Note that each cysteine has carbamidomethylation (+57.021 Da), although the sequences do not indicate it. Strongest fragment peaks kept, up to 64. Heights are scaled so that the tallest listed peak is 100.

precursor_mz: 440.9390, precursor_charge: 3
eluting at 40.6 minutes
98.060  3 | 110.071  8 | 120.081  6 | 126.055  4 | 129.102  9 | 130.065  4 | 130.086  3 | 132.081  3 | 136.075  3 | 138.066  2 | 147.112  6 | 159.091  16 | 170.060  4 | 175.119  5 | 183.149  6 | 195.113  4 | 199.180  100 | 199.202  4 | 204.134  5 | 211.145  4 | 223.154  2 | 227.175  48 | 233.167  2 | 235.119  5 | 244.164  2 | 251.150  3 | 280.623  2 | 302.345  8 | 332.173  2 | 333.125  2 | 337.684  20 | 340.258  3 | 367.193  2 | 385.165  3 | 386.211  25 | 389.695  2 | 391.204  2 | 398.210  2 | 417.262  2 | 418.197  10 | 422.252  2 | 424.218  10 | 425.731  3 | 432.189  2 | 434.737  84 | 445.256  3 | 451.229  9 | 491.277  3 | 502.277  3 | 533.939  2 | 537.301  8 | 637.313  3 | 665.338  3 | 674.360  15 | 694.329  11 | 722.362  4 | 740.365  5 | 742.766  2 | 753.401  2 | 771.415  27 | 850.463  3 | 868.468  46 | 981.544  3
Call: ILIIPPHLGYGK
Probability: 99%
Mods: none
Elemental formula: C65H105N15O14
Monoisotopic mass: 1319.7965 Da
Mass error: -1.0 ppm
Explained intensity: 77%
Bond coverage: 10 of 11
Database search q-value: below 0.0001
Precursor neutral mass: 1319.795 Da
Order not shown by the fragments: none
Peak identities: 110.07 [H immonium] | 129.10 [y1-H2O] | 130.09 [y1-NH3] | 136.08 [Y immonium] | 147.11 [y1] | 183.15 [internal IP-CO] | 195.11 [internal PP] | 199.18 [a2] | 204.13 [y2] | 211.15 [internal IP] | 223.15 [internal HL-CO] | 227.18 [b2] | 235.12 [internal PH] | 251.15 [internal HL] | 332.17 [internal PPH] | 337.68 [y6++] | 340.26 [b3] | 367.19 [y3] | 386.21 [y7++] | 424.22 [y4] | 434.74 [y8++] | 445.26 [internal IPPH] | 491.28 [y9++] | 502.28 [internal PPHLG] | 537.30 [y5] | 665.34 [internal PPHLGY] | 674.36 [y6] | 771.42 [y7] | 868.47 [y8] | 981.54 [y9]

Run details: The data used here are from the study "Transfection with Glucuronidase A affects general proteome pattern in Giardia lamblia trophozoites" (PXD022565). The sample derives from Giardia duodenalis assemblage B. The study tests how stable transfection with a plasmid expressing a foreign gene (E. coli glucuronidase A, GusA, with a puromycin resistance marker) changes the whole proteome of Giardia lamblia WBC6 trophozoites. Untransfected and GusA-transfected trophozoites were compared by label-free shotgun proteomics with three biological replicates each and three repeat injections. Conditions of this sample: strain: WBC6; material: trophozoites; genotype: wild type (untransfected); medium: modified TYI-S-33. Protease: trypsin. The fragmentation method was HCD, and the measurements were made on Q Exactive HF.